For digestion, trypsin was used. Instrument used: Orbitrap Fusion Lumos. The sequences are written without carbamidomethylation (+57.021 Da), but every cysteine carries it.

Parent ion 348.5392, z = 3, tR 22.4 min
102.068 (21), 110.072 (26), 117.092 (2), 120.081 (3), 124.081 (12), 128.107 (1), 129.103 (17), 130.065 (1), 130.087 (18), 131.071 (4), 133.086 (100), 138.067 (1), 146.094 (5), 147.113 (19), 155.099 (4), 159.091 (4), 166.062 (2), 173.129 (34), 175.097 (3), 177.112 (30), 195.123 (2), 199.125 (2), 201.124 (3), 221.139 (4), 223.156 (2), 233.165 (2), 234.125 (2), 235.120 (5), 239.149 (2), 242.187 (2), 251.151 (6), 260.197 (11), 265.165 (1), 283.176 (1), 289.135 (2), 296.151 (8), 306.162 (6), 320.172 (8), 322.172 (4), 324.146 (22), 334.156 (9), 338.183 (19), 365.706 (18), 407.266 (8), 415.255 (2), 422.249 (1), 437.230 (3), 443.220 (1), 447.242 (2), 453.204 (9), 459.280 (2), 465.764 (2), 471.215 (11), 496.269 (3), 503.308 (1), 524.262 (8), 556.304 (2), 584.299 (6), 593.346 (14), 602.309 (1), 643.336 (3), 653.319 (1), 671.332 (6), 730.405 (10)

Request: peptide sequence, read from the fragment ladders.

Since the precursor at m/z 348.5392 has charge 3+, its neutral mass is 1042.596 Da.

y ladder as read from the C-terminus, with water plus a proton (19.018) as the base:
y1 147.113: +128.095 = K
y2 260.197: +113.084 = L/I
y3 407.266: +147.069 = F
y4 593.346: +186.080 = W
y5 730.405: +137.059 = H
MH+ - last y ion: 313.20 = a gap of unknown composition

That gives (313.20 Da)HWFLK; these steps do not settle the rest. Leu and Ile weigh the same, so both are written L.

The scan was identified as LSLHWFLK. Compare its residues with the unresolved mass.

LSL accounts for the 313.20 gap (calc. 313.200).
Peptide mass: 1042.596 Da (calculated).

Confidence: 0.99
Fragment assignments:
H immonium 110.072
F immonium 120.081
y(1)-H2O 129.103
y(1)-NH3 130.087
y(1) 147.113
W immonium 159.091
a(2) 173.129
b(2) 201.124
y(2)-H2O 242.187
y(2) 260.197
int. SLH-H2O 320.172
int. SLH 338.183
y(5)(2+) 365.706
y(3) 407.266
y(6)(2+) 422.249
int. LHW 437.230
int. WFL 447.242
y(7)(2+) 465.764
int. HWF 471.215
int. SLHW 524.262
int. LHWF 584.299
y(4) 593.346
y(5) 730.405